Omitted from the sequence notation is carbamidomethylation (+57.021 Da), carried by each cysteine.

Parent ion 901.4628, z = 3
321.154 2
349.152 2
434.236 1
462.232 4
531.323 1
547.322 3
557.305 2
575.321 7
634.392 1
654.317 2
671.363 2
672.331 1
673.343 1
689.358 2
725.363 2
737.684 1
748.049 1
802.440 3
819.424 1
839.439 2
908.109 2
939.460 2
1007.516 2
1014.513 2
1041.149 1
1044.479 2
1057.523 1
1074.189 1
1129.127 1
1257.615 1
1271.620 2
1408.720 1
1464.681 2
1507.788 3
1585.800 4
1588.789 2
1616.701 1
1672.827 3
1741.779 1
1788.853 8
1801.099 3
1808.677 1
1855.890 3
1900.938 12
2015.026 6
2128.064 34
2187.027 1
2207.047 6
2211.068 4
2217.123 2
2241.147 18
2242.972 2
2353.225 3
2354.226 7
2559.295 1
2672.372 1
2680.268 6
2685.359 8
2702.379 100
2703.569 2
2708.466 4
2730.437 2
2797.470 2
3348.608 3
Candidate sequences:
- GSGFLINLIDSPGHVDFSSEVTAALR, probability 90%
Formula: C120H188N32O39; Calculated mass: 2701.3711 Da; Backbone bonds with an ion: 10 of 25; Neutral mass: 2701.367 Da; Termini: one end was not made by the enzyme; Residues the ladder does not order: G1-F4, I9-D10, P12-H14, D16-V21, T22-R26
Explained peaks: 321.15 -> a4; 349.15 -> b4; 434.24 -> a5; 462.23 -> b5; 531.32 -> y5; 547.32 -> a6; 557.31 -> b6-H2O; 575.32 -> b6; 672.33 -> b7-NH3; 689.36 -> b7; 802.44 -> b8; 1007.52 -> y19++; 1408.72 -> b14; 1507.79 -> b15; 1585.80 -> y15; 1672.83 -> y16; 1900.94 -> y18; 2128.06 -> y20; 2241.15 -> y21; 2354.23 -> y22; 2702.38 -> p

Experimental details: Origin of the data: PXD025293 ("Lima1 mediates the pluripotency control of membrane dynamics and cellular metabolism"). Material from Mus musculus was analysed. Sample details: treatment: proximity-dependent biotinylation of Lima1 interactors; extract: anti-biotin antibody enrichment of biotinylated peptides. For digestion, trypsin was used. The instrument was timsTOF Pro. Charge deconvolution was applied to those fragments whose charge was readable.